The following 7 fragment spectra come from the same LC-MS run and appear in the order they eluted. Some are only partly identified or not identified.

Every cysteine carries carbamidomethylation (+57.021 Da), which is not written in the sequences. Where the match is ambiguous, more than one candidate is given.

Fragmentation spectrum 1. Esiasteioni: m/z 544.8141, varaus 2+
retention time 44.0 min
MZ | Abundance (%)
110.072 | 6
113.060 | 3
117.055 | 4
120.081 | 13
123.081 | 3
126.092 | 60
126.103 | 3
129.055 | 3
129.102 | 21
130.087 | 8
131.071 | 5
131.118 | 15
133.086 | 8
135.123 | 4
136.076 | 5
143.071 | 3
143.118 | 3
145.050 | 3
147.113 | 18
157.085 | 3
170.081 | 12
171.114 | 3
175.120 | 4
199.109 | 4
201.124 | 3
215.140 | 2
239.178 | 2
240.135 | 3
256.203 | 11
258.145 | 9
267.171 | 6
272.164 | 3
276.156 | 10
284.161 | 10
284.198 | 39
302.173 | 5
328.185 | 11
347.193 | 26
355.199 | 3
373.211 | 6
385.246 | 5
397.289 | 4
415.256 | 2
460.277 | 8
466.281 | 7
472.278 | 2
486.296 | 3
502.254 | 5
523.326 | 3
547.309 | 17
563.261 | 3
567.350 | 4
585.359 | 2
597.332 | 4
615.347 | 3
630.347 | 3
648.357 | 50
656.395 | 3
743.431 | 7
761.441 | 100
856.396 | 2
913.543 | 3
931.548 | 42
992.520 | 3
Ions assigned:
129.102  y1-H2O
130.087  y1-NH3
147.113  y1
201.124  int SI
215.140  int LT
258.145  y2-H2O
276.156  y2
284.161  int LTS-H2O
302.173  int LTS
328.185  b2
347.193  y3
373.211  int TSIA
415.256  int LTSI
460.277  y4
547.309  y5
630.347  y6-H2O
648.357  y6
743.431  y7-H2O
761.441  y7
Proposed sequence: IK[+86.0004]LTSIAEK (prob. 99%)
Species: Mus musculus

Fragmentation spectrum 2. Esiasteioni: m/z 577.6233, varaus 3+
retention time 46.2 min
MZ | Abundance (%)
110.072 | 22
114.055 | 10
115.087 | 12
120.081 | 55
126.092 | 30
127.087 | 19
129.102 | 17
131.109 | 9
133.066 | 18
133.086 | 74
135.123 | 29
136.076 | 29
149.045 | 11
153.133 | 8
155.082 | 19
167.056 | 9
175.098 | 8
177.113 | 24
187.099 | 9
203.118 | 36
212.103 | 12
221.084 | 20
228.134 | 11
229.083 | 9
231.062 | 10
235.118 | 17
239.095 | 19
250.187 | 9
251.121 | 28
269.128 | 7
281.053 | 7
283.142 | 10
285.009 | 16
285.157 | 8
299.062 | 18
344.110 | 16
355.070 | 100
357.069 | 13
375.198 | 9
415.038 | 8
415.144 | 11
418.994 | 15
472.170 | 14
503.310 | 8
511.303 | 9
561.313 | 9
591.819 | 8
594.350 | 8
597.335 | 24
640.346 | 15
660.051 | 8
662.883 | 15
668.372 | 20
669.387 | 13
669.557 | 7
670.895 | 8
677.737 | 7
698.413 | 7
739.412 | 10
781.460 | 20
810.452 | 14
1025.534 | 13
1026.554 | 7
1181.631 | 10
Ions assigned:
110.072  imm H
120.081  imm F
129.102  y1-H2O
251.121  a2
511.303  y4
640.346  y5
739.412  y6
810.452  y7
1025.534  y9
1181.631  y11
Proposed sequence: FMGK[+86.0004]GVSQAVEHINK (prob. 90%)

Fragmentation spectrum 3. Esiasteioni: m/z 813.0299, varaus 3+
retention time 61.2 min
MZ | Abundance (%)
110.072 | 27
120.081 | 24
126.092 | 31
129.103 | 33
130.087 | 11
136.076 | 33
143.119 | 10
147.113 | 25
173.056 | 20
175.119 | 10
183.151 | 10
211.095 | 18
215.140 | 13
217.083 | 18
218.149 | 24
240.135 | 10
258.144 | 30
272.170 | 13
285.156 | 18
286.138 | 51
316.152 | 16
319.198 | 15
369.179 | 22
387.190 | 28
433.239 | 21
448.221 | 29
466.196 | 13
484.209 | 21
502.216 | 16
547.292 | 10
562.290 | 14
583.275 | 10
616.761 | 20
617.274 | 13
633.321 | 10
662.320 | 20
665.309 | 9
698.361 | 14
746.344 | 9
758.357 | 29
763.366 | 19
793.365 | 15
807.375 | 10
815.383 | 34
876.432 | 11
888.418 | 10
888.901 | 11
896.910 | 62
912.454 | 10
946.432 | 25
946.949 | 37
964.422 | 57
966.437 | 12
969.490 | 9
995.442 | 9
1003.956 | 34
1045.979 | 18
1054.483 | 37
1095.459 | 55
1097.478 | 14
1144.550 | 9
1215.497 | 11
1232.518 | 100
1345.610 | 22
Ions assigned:
110.072  imm H
129.103  y1-H2O
130.087  y1-NH3
136.076  imm Y
147.113  y1
173.056  b2
215.140  int LT
217.083  int TD
218.149  y2
258.144  a3
286.138  b3
316.152  int TDV
319.198  y3
369.179  b4-H2O
387.190  b4
433.239  y4
484.209  b5-H2O
502.216  b5
562.290  y5
583.275  b6-H2O
616.761  y11 2+
633.321  y6
746.344  b7-H2O
793.365  y7
964.422  y9
1095.459  y10
1215.497  y11-NH3
1232.518  y11
1345.610  y12
Proposed sequence: DGLTDVYNK[+86.0004]IHMGNCAENTAK (prob. 99%)
Species: Mus musculus

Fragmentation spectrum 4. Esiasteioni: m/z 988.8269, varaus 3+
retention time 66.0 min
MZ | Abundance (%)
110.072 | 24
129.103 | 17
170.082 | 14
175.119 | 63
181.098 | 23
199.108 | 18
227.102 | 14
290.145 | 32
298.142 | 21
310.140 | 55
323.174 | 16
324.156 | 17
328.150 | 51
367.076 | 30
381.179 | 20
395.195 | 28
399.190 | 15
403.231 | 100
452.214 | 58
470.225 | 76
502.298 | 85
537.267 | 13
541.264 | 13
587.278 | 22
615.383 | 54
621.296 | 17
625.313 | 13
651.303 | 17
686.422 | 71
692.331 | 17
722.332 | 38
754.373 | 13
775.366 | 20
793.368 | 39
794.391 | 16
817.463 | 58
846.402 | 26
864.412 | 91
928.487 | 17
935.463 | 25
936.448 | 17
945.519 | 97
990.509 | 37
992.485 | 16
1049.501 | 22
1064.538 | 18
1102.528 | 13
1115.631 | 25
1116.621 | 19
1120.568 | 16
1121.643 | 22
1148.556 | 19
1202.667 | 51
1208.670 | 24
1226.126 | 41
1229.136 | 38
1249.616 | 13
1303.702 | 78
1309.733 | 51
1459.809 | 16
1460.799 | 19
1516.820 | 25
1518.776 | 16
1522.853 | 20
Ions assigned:
175.119  y1
181.098  int PT-H2O
199.108  int PT
227.102  int EP
290.145  y2
298.142  int PEA
310.140  int PTE-H2O
323.174  b4-H2O
324.156  int EPP
328.150  int PTE
395.195  int PPEA
399.190  int APTE
403.231  y3
452.214  b5-H2O
470.225  b5
502.298  y4
541.264  int PEATAA
615.383  y5
651.303  int PTEPPE
686.422  y6
775.366  b8-H2O
793.368  b8
817.463  y7
846.402  b9-H2O
864.412  b9
928.487  y8-NH3
945.519  y8
Proposed sequence: AAPTEPPEAPEATAAGGVTSK[+86.0004]QMALVLDR (prob. 90%)
Species: Mus musculus

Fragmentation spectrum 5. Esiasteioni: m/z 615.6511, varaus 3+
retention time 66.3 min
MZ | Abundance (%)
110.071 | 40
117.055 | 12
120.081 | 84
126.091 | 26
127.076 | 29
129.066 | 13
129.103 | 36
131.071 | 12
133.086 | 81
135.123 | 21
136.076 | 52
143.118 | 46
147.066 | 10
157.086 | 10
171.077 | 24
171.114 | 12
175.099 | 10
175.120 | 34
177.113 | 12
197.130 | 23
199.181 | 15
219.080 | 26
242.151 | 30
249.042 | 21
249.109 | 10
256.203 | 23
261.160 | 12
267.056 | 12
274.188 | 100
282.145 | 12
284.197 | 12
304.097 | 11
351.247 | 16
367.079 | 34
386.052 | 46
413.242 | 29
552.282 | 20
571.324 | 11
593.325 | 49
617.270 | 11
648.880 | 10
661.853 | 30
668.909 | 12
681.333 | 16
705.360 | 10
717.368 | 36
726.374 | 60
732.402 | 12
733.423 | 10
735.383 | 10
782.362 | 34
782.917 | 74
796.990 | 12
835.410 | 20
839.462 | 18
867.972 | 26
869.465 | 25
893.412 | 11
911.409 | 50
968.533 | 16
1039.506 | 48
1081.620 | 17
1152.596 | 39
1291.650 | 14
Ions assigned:
110.071  imm H
175.120  y1
219.080  a2
304.097  b3
732.402  y7
869.465  y8
968.533  y9
1081.620  y10
Proposed sequence: DMGM[+15.9949]VTILVHNTASALR (prob. 80%); or DM[+15.9949]GMVTILVHNTASALR (prob. 10%)
The peaks do not settle the modification site.
Species: Mus musculus

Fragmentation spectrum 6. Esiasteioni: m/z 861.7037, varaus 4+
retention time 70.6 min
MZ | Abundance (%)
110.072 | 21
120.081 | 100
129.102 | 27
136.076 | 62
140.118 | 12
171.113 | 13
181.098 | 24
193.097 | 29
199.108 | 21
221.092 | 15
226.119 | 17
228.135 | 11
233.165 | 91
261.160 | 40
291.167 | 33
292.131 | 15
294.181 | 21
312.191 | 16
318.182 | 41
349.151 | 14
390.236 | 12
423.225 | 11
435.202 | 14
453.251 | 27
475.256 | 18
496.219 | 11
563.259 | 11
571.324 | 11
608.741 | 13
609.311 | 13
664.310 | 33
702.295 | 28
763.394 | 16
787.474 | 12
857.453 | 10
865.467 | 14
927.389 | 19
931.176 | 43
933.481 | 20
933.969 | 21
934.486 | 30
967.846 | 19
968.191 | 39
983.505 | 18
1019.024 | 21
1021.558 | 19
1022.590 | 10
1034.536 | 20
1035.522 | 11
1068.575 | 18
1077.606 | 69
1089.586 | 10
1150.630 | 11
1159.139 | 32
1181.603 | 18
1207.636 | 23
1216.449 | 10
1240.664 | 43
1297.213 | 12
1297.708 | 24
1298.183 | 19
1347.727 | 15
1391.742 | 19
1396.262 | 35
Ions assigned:
120.081  imm F
129.102  y1-H2O
136.076  imm Y
233.165  a2
261.160  b2
294.181  int PTI-H2O
312.191  int PTI
318.182  b3
349.151  int GYQ
435.202  y3
475.256  int PTIY
496.219  int FGYQ
563.259  y4
609.311  b5
664.310  y5
857.453  precursor-NH3 4+
933.481  y8
1034.536  y9
1181.603  y10
1391.742  y12
Proposed sequence: LFGYQPTIYYPK[+86.0004]RPNKPLFTGLVTQCQK (prob. 55%); or LFGYQPTIYYPKRPNK[+86.0004]PLFTGLVTQCQK (prob. 30%)
The peaks do not settle the modification site.
Species: Mus musculus

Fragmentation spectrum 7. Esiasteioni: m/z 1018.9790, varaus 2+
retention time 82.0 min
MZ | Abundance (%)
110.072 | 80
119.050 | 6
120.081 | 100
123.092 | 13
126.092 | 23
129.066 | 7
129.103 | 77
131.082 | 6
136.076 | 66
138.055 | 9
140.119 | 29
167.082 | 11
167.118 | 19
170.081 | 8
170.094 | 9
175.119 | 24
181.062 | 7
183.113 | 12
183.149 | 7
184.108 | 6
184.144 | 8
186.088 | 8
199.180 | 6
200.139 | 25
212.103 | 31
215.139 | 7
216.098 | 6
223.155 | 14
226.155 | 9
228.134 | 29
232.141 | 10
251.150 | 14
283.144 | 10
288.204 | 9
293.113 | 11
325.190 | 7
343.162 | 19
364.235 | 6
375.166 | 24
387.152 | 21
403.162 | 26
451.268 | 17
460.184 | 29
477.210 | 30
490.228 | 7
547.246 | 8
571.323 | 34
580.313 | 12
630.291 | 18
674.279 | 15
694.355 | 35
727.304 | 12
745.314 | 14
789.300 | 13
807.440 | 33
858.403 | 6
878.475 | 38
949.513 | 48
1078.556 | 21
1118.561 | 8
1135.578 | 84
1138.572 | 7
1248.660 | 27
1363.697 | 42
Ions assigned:
120.081  imm F
136.076  imm Y
175.119  y1
181.062  b2-H2O
200.139  int LN-CO
228.134  int LN
288.204  y2
293.113  int EY
375.166  a4
387.152  int GK[+86.0004]D
403.162  b4
451.268  y3
460.184  b5
580.313  y4
674.279  b6
694.355  y5
789.300  b7
807.440  y6
878.475  y7
949.513  y8
1078.556  y9
1135.578  y10
1248.660  y11
1363.697  y12
Proposed sequence: [-17.0265]-QSGFGK[+86.0004]DLGEAALNEYLR (prob. 99%)
Species: Mus musculus

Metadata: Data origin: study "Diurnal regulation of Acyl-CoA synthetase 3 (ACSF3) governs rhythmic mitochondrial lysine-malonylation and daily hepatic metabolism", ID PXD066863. Material from Mus musculus was analysed. The study asks how the mitochondrial enzyme ACSF3 drives daily rhythms of protein lysine malonylation and hepatic metabolism. Livers from control shRNA and Acsf3 knockdown mice were collected around the clock, spiked with a common heavy SILAC liver reference, and malonylated peptides were enriched and quantified. The sample: material: liver; genotype: Acsf3 knockdown (sh-Acsf3); time: 21 hour; extract: anti-malonyl-lysine antibody enrichment; spike-in: heavy SILAC liver reference mix. Cleaved with trypsin. Run on Orbitrap Exploris 480, fragmented with HCD.